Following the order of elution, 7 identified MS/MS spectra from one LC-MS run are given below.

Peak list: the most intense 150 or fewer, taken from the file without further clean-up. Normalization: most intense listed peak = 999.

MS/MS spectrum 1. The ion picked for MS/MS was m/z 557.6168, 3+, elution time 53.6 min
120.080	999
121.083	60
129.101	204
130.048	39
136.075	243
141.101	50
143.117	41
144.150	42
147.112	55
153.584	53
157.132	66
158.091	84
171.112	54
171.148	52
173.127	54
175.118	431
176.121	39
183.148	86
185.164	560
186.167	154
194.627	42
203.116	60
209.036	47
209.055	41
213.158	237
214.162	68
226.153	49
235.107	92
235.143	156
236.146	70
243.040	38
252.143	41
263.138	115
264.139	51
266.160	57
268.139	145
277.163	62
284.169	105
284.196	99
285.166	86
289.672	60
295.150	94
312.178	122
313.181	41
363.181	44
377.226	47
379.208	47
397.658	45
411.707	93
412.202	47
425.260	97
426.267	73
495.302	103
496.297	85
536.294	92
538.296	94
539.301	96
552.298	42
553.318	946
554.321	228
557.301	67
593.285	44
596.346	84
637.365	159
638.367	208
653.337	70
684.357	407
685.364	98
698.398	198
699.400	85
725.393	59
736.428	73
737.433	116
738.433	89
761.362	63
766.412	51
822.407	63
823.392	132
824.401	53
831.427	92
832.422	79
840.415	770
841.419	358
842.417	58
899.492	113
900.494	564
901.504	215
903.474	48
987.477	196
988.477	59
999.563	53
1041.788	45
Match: QRPITEDFMGALHR (very high, 99%)
Marked peaks: 120.080 immonium F | 553.318 y5+ | 840.415 b7+ | 175.118 y1+ | 684.357 y6+ | 841.419 b7+ isotope | 554.321 y5+ isotope | 987.477 b8+ | 268.139 b2-NH3+ | 823.392 b7-NH3+ | 312.178 y2+ | 495.302 b4+ | 685.364 y6+ isotope | 425.260 y3+ | 295.150 y2-NH3+ | 411.707 b7-H2O++ | 536.294 y5-NH3+ | 831.427 y7+ | 285.166 b2+ | 496.297 y4+ | 158.091 y1-NH3+ | 596.346 b5+ | 832.422 y7+ isotope | 822.407 b7-H2O+ | 277.163 y5++ | 289.672 b5-H2O++ | 121.083 immonium F isotope | 988.477 b8+ isotope | 725.393 b6+ | 842.417 b7+ 2nd isotope | 824.401 b7-NH3+ isotope | 412.202 b7-NH3++ | 379.208 int GALH | 313.181 y2+ isotope | 176.121 y1+ isotope
Likely also present: IVYVVYTVR (2+, m/z 556.33): 213.158 b2+ | 538.296 y4+ | 637.365 y5+ | 736.428 y6+ | 899.492 y7+

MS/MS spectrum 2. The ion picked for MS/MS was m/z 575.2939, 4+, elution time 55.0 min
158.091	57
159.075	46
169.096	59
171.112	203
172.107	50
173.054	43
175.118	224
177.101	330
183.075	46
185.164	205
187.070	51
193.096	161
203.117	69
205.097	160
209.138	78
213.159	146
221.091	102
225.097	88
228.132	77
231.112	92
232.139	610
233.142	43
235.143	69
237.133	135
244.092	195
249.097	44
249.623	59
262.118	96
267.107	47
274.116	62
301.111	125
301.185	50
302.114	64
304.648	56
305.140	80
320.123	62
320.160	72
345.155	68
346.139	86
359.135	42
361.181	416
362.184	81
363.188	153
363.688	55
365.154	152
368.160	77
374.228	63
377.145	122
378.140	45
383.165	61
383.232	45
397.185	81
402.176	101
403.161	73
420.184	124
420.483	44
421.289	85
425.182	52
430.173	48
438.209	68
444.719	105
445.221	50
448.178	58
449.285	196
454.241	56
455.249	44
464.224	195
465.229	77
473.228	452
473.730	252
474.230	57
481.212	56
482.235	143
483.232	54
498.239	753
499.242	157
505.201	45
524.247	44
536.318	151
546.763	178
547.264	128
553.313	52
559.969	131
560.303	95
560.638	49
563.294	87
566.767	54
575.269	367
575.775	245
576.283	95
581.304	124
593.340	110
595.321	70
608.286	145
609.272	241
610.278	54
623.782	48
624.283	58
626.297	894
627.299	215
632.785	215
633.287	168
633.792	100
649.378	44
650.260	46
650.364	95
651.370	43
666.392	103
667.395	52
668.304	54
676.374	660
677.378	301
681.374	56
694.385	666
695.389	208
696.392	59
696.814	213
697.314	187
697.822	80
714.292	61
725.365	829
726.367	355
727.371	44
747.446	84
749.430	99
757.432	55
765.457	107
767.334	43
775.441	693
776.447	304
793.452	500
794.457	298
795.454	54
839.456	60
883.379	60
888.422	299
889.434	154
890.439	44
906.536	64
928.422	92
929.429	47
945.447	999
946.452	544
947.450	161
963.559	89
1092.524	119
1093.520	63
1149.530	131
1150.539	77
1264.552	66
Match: VIVHSGTVIGADGFGYVQHEGR (very high, 99%)
Marked peaks: 945.447 y8+ | 626.297 y5+ | 725.365 y6+ | 498.239 y4+ | 775.441 b8-H2O+ | 694.385 b7+ | 676.374 b7-H2O+ | 232.139 y2+ | 946.452 y8+ isotope | 793.452 b8+ | 473.228 y8++ | 361.181 y3+ | 726.367 y6+ isotope | 177.101 int GF-CO | 776.447 b8-H2O+ isotope | 677.378 b7-H2O+ isotope | 888.422 y7+ | 794.457 b8+ isotope | 473.730 y8++ isotope | 609.272 y5-NH3+ | 175.118 y1+ | 627.299 y5+ isotope | 632.785 y11++ | 696.814 y13++ | 695.389 b7+ isotope | 185.164 a2+ | 171.112 int IG | 449.285 b4+ | 464.224 y8-H2O++ | 244.092 int GAD | 697.314 y13++ isotope | 546.763 y9++ | 633.287 y11++ isotope | 193.096 int GY-CO | 947.450 y8+ 2nd isotope | 205.097 int GF | 499.242 y4+ isotope | 363.188 y6++ | 536.318 b5+ | 213.159 b2+ | 608.286 y5-H2O+ | 237.133 int VH | 1149.530 y10+ | 547.264 y9++ isotope | 301.111 int GADG | 377.145 int DGFG | 1092.524 y9+ | 593.340 b6+ | 765.457 a8+ | 444.719 y7++ | 666.392 a7+ | 221.091 int GY | 633.792 y11++ 2nd isotope | 262.118 int GFG | 928.422 y8-NH3+ | 963.559 b10+ | 225.097 int HS | 421.289 a4+ | 362.184 y3+ isotope | 305.140 y5-NH3++ | 209.138 int VH-CO | 1150.539 y10+ isotope | 368.160 int FGY | 228.132 int VQ | 320.160 int GYV | 1264.552 y11+ | 906.536 b9+ | 1093.520 y9+ isotope | 320.123 int DGF | 383.165 int HSGT | 696.392 b7+ 2nd isotope | 249.623 y4++ | 624.283 y11-H2O++ isotope | 474.230 y8++ 2nd isotope | 158.091 y1-NH3+ | 481.212 y4-NH3+ | 304.648 y5-H2O++ | 363.688 y6++ isotope | 668.304 y12++ | 795.454 b8+ 2nd isotope | 610.278 y5-NH3+ isotope | 425.182 int GFGY | 667.395 a7+ isotope | 187.070 int AD | 445.221 y7++ isotope | 623.782 y11-H2O++ | 929.429 y8-NH3+ isotope | 267.107 int HE | 159.075 int GT | 727.371 y6+ 2nd isotope | 249.097 int HE-H2O | 173.054 int DG | 233.142 y2+ isotope

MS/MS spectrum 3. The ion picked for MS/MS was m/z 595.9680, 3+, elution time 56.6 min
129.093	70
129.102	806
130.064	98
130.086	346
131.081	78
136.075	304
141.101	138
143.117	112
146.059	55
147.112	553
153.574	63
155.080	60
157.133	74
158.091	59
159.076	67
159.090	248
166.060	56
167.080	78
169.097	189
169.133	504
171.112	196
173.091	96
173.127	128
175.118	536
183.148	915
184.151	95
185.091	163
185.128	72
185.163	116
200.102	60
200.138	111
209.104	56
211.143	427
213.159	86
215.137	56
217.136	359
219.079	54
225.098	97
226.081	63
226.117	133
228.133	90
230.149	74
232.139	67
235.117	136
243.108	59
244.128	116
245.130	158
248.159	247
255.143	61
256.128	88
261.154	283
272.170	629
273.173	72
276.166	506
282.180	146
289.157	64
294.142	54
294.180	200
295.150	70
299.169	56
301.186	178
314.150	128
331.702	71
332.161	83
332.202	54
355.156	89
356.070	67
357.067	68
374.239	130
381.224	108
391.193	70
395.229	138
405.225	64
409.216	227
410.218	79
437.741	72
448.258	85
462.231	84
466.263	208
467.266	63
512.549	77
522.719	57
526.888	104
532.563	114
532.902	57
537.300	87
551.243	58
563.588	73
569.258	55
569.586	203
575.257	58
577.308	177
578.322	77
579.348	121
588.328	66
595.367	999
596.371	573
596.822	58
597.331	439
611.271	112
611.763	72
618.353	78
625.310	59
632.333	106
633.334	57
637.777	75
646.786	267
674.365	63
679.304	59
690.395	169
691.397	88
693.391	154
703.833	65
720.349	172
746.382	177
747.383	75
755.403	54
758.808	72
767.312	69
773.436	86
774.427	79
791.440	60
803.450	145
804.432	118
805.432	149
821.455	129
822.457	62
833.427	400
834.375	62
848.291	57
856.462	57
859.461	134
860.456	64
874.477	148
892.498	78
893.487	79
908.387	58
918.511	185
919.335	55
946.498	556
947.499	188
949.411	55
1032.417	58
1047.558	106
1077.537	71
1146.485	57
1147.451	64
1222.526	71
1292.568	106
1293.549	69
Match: LGIPLAGTNDC(cam)HYLNK (high, 90%)
Marked peaks: 129.102 y1-H2O+ | 147.112 y1+ | 130.086 y1-NH3+ | 136.075 immonium Y | 261.154 y2+ | 646.786 y11++ | 171.112 b2+ | 374.239 y3+ | 244.128 y2-NH3+ | 143.117 a2+ | 611.271 y10++ | 1292.568 y11+ | 537.300 y4+ | 131.081 y2++ | 637.777 y11-H2O++ | 674.365 y5+ | 625.310 b12++ | 1146.485 y9-H2O+ | 949.411 y7+

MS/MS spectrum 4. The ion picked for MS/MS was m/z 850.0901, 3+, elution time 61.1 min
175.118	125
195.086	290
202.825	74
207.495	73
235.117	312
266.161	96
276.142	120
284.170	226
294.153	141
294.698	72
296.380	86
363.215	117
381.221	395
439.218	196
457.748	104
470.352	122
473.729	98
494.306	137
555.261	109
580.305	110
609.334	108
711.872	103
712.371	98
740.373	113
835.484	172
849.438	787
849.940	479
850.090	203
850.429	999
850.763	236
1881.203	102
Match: HGVMTTIHSYTNDQQLLDLPHK (high, 90%)
Marked peaks: 381.221 y3+ | 235.117 int PH | 195.086 b2+ | 284.170 y2+ | 850.090 p+++ | 439.218 b8++ | 294.153 b3+ | 494.306 y4+ | 276.142 b3-H2O+ | 740.373 b7+ | 555.261 b10-H2O++ | 609.334 y5+ | 473.729 b9-H2O++ | 266.161 a3+

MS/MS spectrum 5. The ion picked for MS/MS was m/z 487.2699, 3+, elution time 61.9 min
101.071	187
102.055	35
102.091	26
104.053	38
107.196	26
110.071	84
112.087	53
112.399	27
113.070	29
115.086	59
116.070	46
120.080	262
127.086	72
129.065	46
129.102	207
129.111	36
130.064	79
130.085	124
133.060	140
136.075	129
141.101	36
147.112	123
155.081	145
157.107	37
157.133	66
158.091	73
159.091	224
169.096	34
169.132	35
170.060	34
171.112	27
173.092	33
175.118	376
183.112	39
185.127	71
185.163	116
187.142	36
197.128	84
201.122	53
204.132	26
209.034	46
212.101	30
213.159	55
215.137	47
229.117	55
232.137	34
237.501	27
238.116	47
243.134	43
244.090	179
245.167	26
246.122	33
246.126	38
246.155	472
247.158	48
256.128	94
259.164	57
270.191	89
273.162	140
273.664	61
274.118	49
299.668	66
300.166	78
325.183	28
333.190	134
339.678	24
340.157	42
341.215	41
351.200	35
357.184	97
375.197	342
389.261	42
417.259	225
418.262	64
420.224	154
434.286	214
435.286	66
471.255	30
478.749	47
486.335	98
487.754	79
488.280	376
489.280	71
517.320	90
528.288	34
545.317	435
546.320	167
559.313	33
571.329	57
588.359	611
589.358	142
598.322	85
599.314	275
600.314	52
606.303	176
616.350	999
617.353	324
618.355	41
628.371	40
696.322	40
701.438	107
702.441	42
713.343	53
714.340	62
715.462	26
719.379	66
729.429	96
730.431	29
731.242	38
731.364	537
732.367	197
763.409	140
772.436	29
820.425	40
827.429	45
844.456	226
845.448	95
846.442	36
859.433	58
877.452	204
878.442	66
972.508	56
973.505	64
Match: RLFQALDQLEAR (very high, 99%)
Marked peaks: 616.350 b5+ | 588.359 a5+ | 731.364 y6+ | 246.155 y2+ | 545.317 b4+ | 175.118 y1+ | 375.197 y3+ | 617.353 b5+ isotope | 599.314 y5-NH3+ | 120.080 immonium F | 844.456 b7+ | 417.259 b3+ | 732.367 y6+ isotope | 101.071 immonium Q | 244.090 int DQ | 546.320 b4+ isotope | 589.358 a5+ isotope | 273.162 b4++ | 701.438 a6+ | 357.184 y3-H2O+ | 729.429 b6+ | 517.320 a4+ | 270.191 b2+ | 598.322 y5-H2O+ | 300.166 b5-NH3++ | 158.091 y1-NH3+ | 127.086 b2-NH3++ | 185.127 int AL | 157.133 int AL-CO | 299.668 y5-H2O++ | 418.262 b3+ isotope | 714.340 y6-NH3+ | 273.664 b4++ isotope | 229.117 int LD | 112.087 immonium R-NH3 | 201.122 int LD-CO | 600.314 y5-NH3+ isotope | 247.158 y2+ isotope | 215.137 int LE-CO | 827.429 b7-NH3+ | 243.134 int LE | 389.261 a3+ | 702.441 a6+ isotope | 618.355 b5+ 2nd isotope | 157.107 y1-H2O+ | 129.111 a1+ | 102.055 immonium E | 528.288 b4-NH3+ | 471.255 y4-NH3+ | 730.431 b6+ isotope

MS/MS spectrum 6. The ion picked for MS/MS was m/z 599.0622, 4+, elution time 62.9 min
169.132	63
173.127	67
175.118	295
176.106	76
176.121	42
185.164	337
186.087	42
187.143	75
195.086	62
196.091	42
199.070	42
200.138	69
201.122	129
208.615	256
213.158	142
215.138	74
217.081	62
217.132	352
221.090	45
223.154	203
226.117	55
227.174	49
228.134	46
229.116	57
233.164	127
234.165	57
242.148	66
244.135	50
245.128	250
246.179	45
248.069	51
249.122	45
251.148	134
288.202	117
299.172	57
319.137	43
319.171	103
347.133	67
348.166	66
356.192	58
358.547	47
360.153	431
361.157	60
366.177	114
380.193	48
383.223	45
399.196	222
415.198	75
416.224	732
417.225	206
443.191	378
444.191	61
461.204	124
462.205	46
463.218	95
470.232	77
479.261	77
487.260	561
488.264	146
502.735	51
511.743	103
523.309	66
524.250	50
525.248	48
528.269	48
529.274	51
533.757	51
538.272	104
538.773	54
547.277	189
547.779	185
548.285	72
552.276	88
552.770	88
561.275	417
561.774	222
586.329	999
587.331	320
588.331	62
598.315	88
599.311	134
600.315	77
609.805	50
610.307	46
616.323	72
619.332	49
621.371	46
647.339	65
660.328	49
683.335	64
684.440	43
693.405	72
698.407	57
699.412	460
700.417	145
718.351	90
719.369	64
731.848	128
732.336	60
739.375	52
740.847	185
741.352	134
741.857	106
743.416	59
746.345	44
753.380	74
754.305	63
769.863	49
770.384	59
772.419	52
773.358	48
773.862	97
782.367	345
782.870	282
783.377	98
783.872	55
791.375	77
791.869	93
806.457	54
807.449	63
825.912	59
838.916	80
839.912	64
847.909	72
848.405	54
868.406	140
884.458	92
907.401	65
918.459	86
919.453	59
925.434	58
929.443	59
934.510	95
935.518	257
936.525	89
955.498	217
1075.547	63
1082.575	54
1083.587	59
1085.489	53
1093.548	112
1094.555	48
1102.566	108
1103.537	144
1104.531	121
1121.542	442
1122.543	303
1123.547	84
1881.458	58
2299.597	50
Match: EVHLHHDGPVPFDTLIVAPGSR (very high, 99%)
Marked peaks: 586.329 y6+ | 416.224 y4+ | 487.260 y5+ | 699.412 y7+ | 1121.542 b10+ | 360.153 int PFD | 561.275 b10++ | 782.367 b14-H2O++ | 185.164 int IV-CO | 587.331 y6+ isotope | 1122.543 b10+ isotope | 175.118 y1+ | 782.870 b14-H2O++ isotope | 208.615 y4++ | 245.128 y2-NH3+ | 399.196 y4-NH3+ | 561.774 b10++ isotope | 417.225 y4+ isotope | 223.154 int HL-CO | 740.847 b13++ | 488.264 y5+ isotope | 700.417 y7+ isotope | 1103.537 b10-H2O+ | 213.158 int IV | 868.406 b7+ | 251.148 int HL | 741.352 b13++ isotope | 201.122 a2+ | 731.848 b13-H2O++ | 461.204 int PFDT | 1104.531 b10-H2O+ isotope | 366.177 b3+ | 1093.548 a10+ | 741.857 b13++ 2nd isotope | 319.171 y3+ | 511.743 b9++ | 783.377 b14-H2O++ 2nd isotope | 463.218 b8++ | 552.276 b10-H2O++ | 1123.547 b10+ 2nd isotope | 838.916 b15-H2O++ | 470.232 y5-NH3+ | 791.375 b14++ | 479.261 b4+ | 187.143 int TL-CO | 753.380 b6+ | 215.138 int TL | 616.323 b5+ | 847.909 b15++ | 348.166 b3-H2O+ | 907.401 b8-H2O+ | 683.335 b12++ | 588.331 y6+ 2nd isotope | 217.081 int DT | 361.157 int PFD isotope | 925.434 b8+ | 229.116 b2+ | 783.872 b14-H2O++ 3rd isotope | 226.117 int APG | 848.405 b15++ isotope | 502.735 b9-H2O++ | 244.135 y5++ | 609.805 b11++ | 227.174 int LI | 1094.555 a10+ isotope | 462.205 int PFDT isotope | 610.307 b11++ isotope | 199.070 int DT-H2O | 176.121 y1+ isotope

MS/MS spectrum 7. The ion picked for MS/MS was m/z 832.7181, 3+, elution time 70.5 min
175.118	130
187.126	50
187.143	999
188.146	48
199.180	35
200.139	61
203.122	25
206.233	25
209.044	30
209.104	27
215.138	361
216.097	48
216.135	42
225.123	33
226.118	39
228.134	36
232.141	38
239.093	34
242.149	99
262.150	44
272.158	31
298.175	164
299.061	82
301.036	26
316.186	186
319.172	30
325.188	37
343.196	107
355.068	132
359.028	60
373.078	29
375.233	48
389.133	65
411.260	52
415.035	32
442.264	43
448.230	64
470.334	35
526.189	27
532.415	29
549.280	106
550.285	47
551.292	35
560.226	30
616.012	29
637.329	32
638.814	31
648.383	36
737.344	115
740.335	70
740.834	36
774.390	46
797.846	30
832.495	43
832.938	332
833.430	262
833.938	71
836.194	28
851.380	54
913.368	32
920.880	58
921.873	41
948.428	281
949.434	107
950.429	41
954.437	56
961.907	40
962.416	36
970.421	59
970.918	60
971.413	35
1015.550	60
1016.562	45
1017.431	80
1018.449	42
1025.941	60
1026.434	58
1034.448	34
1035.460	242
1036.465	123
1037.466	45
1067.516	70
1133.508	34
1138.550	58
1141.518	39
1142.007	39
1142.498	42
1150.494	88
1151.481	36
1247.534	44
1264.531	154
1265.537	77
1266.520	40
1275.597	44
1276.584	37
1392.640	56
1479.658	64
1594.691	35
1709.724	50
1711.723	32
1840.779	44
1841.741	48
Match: TITLQVMDDSKNDSPNGMTWSR (very high, 99%)
Marked peaks: 187.143 a2+ | 215.138 b2+ | 948.428 y8+ | 1035.460 y9+ | 316.186 b3+ | 298.175 b3-H2O+ | 1264.531 y11+ | 175.118 y1+ | 1036.465 y9+ isotope | 737.344 y6+ | 343.196 int TLQ | 949.434 y8+ isotope | 549.280 y4+ | 242.149 int LQ | 1150.494 y10+ | 1265.537 y11+ isotope | 740.335 y13++ | 1479.658 y13+ | 448.230 y3+ | 200.139 int QV-CO | 970.918 y17++ isotope | 1025.941 y18-NH3++ | 970.421 y17++ | 920.880 y16++ | 1026.434 y18-NH3++ isotope | 1392.640 y12+ | 851.380 y7+ | 411.260 b4-H2O+ | 1709.724 y15+ | 188.146 a2+ isotope | 550.285 y4+ isotope | 1037.466 y9+ 2nd isotope | 1247.534 y11-NH3+ | 1840.779 y16+ | 262.150 y2+ | 442.264 int TLQV | 216.135 int SK | 1018.449 y9-NH3+ | 950.429 y8+ 2nd isotope | 961.907 y17-NH3++ | 1141.518 y20++ | 325.188 int TLQ-H2O | 228.134 int QV | 740.834 y13++ isotope | 962.416 y17-NH3++ isotope | 971.413 y17++ 2nd isotope | 551.292 y4+ 2nd isotope | 1594.691 y14+ | 1034.448 y18++ | 797.846 y14++

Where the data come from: Sample source (organism): Nitrospira moscoviensis. The sample: run type: fraction series; strain: M-1; genome: NZ_CP011801.1; material: cells; medium: NOB mineral salts medium with nitrite; setting: membrane bioreactor, steady state; extract: soluble protein fraction, high pH reversed-phase fractionated; fraction: high pH fraction 6. The enzyme used for digestion was trypsin. Instrument | Q Exactive.